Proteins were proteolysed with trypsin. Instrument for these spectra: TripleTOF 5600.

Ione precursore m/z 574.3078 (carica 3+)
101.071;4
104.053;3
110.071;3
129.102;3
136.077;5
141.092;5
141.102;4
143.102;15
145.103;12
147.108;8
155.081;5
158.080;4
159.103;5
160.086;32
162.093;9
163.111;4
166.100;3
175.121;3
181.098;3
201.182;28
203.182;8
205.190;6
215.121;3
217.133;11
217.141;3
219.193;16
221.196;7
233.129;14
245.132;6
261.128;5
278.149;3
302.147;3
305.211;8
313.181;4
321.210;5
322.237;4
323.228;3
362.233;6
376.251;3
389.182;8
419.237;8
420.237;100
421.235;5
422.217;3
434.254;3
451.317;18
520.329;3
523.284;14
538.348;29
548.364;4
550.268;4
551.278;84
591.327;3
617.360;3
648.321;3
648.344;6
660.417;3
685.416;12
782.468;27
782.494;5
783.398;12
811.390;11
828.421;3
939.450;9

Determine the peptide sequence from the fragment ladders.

The precursor at m/z 574.3078, charge 3+, has a neutral mass of 1719.902 Da.

y series, read from the C-terminus, starting from water plus a proton (19.018):
y1 451.317: +432.299 = K(+304.21)
y2 538.348: +87.031 = S
y3 685.416: +147.068 = F
y4 782.468: +97.052 = P
MH+ minus the last y ion: 938.44 = an unassigned stretch

b series | from N-terminus | start H+ (1.007):
b1 420.237: +419.230 = D with the terminal +304.21
b2 551.278: +131.041 = M
b4 811.390: +260.112 = tentatively L/I + M(+15.99), or P + Y, order unknown
b5 939.450: +128.060 = Q

Putting the steps together: [+304.2054]-DM(260.112 Da)QPFSK[+304.2054]. This is not a full sequence.

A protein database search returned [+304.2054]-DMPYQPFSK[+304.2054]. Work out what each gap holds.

260.112 = PY (calculated 260.116)
The whole peptide comes to 1719.912 Da, against 1719.902 measured.

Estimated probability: 0.99
Explained peaks: 101.071 immonium Q, 104.053 immonium M, 136.077 immonium Y, 305.211 cleaved tag, 389.182 int. PYQ, 420.237 b1, 451.317 y1, 523.284 a2, 538.348 y2, 551.278 b2, 685.416 y3, 782.468 y4, 783.398 a4, 811.390 b4, 939.450 b5